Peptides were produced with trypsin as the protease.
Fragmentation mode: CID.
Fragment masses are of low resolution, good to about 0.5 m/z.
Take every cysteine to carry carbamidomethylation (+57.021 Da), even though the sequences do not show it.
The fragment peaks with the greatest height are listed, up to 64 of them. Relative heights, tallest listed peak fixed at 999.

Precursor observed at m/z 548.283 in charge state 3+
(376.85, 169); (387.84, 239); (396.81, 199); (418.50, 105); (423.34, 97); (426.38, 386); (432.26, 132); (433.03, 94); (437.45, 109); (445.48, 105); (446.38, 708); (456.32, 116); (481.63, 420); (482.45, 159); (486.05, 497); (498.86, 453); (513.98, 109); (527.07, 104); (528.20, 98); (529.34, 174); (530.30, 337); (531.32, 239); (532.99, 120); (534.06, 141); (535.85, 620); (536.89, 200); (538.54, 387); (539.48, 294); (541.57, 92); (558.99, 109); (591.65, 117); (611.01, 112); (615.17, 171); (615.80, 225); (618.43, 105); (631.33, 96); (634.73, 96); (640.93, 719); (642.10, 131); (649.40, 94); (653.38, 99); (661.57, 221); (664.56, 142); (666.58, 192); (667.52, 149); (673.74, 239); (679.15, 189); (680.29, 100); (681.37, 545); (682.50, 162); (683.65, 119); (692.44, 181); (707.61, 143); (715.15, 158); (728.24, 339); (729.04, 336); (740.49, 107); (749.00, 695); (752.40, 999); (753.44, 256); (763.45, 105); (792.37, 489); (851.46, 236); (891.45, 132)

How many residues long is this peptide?
It has 14 residues.

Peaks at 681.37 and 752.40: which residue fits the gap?
Gap of 71.03 observed, consistent with residue mass 71.04 for alanine (A).

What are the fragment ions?
y3+ +YLK = 423.34, y5+ +EE = 681.37, y6+ +A = 752.40, y7+ +V = 851.46, y7++ = 426.38, b7+ = 792.37, b7++ = 396.81, b8+ +V = 891.45, b8++ = 446.38, b9++ +A = 481.63, b11++ +EE = 611.01, b13++ +YL = 749.00, y5+ isotope = 682.50, y6+ isotope = 753.44

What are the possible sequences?
KNDFSSLVAEEYLK
Assignment confidence: 99%